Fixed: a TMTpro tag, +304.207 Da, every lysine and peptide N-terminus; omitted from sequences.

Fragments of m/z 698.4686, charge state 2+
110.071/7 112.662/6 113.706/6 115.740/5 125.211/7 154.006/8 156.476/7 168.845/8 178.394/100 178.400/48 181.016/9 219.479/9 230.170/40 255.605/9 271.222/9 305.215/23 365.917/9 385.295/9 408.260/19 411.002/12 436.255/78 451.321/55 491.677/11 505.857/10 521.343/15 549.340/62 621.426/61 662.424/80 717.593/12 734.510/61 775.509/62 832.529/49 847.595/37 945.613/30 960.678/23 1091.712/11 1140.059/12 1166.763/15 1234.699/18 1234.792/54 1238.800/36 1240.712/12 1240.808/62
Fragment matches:
ion	m/z
y1	451.321
y3	621.426
y4	734.510
y5	847.595
y6	960.678
b1	436.255
b2	549.340
b3	662.424
b4	775.509
b5	832.529
b6	945.613
a1	408.260
a2	521.343
intact tag	305.215
Interpretation: MILLGLK
Conf.: 0.99
Next best: none in contention
Theoretical neutral mass: 1394.9180 Da
Precursor mass error: +3.3 ppm
Organism: Saccharomyces cerevisiae
Order not fixed by the main ion series: none

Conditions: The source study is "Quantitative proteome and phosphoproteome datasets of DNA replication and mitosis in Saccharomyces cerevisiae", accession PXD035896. The sample is from Saccharomyces cerevisiae. Cells harvested by centrifugation, rinsed with 20% TCA, digested, TMT-labelled and multiplexed; proteome and phosphopeptide-enriched fractions analysed on Orbitrap Fusion Lumos and Orbitrap Eclipse. Experimental condition: strain: W303; material: cells; genotype: wild type; medium: YEPD (yeast extract, peptone, glucose); method: TMT isobaric labelling. Peptides were generated by digestion with trypsin. The technique used to fragment the peptides was HCD.